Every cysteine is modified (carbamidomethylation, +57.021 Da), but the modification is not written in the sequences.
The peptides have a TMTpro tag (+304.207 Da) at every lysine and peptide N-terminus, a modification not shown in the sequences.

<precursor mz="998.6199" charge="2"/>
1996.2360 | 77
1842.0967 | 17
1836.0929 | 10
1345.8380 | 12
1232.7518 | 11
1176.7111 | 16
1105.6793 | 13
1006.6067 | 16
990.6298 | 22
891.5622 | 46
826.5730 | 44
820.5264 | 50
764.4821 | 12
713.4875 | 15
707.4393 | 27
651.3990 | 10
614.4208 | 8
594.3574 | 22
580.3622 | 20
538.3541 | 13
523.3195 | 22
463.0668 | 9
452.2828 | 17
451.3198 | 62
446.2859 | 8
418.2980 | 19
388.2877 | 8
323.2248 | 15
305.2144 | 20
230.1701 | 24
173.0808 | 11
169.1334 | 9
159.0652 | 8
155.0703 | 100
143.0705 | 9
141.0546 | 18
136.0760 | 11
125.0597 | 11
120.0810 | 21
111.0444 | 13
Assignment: FAALLAVLELAEK
Posterior probability: 99%
PTMs: only the fixed ones
Formula: C82[13C]14H160N16[15N]4O24
Monoisotopic mass: 1995.2265 Da
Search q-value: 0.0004
Protein match: HEAT repeat-containing protein 1 (HEATR1, A0A9F2WAU9)
Protein positions: 2094-2106
Observed mass: 1995.225 Da
Peak identities: [(1996.2360, "precursor"), (451.3198, "y1"), (820.5264, "b5"), (891.5622, "b6"), (707.4393, "b4"), (594.3574, "b3"), (523.3195, "b2"), (990.6298, "b7"), (120.0810, "immonium F"), (305.2144, "intact tag"), (580.3622, "y2"), (452.2828, "b1"), (1006.6067, "y6"), (1176.7111, "y8"), (1105.6793, "y7"), (764.4821, "y4"), (1345.8380, "b10"), (1232.7518, "b9"), (651.3990, "y3")]

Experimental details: Biological source: Python bivittatus. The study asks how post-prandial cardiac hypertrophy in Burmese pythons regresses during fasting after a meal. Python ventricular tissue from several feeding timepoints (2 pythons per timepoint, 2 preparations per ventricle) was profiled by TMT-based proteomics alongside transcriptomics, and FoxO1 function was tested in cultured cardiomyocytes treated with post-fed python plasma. The sample: material: heart ventricle tissue; mixed: pooled feeding timepoints (TMT multiplex). Enzymatic digestion was performed using trypsin. Spectra were acquired on Q Exactive HF-X. Note that fragments of known charge are reported as if singly charged.